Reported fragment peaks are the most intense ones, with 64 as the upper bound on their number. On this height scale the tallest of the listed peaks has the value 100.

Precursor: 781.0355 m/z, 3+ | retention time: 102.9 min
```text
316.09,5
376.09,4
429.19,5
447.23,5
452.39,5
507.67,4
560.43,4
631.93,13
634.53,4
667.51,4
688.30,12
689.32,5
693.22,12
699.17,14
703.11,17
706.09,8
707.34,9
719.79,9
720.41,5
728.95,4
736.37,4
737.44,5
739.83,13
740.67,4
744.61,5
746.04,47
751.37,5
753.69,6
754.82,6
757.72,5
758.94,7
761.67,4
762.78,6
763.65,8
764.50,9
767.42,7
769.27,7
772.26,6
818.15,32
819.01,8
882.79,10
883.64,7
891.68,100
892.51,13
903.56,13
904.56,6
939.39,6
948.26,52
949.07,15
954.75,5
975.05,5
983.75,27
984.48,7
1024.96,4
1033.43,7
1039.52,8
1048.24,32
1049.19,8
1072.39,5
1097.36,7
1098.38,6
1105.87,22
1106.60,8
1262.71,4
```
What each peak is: 903.56 is y7 | 452.39 is y7++ | 634.53 is y10++ | 703.11 is y11++ | 767.42 is y12++ | 891.68 is y14++ | 948.26 is y15++ | 983.75 is y16++ | 1048.24 is y17++ | 699.17 is y17+++ | 1105.87 is y18++ | 376.09 is b3 | 447.23 is b4 | 560.43 is b5 | 719.79 is b12++ | 429.19 is b4-H2O | 707.34 is y5 or b6 | 818.15 is y13++ or b14++ | 882.79 is y14-H2O++ or y14-NH3++ | 904.56 is y7 isotope
Candidates:
  MDEALFTEHLNHPVSYYFK (99%)
Modifications: none | Theoretical neutral mass: 2340.0885 Da | Precursor mass error: -1.6 ppm | Backbone bonds with an ion: 9 of 18 | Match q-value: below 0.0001 | Organism: Staphylococcus aureus | Stretches of unproven order: F6-T7, L10-H12, P13-K19

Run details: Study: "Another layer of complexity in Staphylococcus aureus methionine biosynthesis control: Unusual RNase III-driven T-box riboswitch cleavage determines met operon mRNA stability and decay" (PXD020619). The material is from Staphylococcus aureus subsp. aureus str. Newman. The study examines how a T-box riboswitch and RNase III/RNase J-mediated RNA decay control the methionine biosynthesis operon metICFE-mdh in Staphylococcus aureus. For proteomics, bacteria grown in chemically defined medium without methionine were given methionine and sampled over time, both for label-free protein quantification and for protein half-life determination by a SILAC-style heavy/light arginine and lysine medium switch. The proteins had been digested by trypsin. Fragment ions were generated by CID. MS2 resolution: low (0.5 m/z tolerance).